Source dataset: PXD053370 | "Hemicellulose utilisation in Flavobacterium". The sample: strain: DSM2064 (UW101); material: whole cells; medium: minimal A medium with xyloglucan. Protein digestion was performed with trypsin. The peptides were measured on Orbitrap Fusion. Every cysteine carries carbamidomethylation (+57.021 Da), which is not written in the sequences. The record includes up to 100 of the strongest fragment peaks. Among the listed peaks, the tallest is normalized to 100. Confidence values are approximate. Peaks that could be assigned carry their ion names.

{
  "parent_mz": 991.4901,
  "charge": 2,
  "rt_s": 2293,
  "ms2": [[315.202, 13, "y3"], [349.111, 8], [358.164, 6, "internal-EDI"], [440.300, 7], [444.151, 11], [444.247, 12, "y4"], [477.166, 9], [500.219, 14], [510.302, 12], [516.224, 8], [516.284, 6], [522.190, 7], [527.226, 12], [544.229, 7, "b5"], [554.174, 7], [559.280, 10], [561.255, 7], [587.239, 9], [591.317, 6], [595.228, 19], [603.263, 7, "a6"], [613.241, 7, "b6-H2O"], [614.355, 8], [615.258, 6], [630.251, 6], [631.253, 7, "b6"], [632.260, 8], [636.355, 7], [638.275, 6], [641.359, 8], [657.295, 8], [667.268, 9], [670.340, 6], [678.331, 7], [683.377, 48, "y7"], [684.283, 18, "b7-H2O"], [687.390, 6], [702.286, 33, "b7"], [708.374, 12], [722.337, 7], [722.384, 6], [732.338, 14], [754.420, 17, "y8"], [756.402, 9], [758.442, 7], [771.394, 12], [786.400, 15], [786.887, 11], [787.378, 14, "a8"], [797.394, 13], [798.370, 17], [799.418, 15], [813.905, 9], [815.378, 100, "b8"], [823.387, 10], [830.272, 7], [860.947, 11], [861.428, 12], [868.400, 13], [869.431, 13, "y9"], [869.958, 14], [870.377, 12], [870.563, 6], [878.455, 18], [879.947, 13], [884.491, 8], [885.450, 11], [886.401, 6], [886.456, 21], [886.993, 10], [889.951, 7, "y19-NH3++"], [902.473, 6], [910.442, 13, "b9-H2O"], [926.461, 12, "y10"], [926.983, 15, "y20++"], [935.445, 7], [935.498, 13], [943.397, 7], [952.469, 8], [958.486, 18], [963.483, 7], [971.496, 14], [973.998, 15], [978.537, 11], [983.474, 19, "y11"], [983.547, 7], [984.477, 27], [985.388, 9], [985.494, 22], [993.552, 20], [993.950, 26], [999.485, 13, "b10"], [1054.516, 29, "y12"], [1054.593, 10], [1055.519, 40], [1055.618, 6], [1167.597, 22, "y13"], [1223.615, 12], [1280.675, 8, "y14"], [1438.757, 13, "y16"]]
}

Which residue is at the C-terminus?
Residue: lysine (K).

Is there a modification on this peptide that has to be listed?
No, there is none to report.

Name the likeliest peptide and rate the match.
EGEDISALLAGGDAPAAEAPK
How sure: 99%

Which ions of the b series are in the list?
b5, b6, b7, b8 and b10.

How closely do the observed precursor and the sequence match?
The calculated m/z is 991.4893, so the error is +0.8 ppm.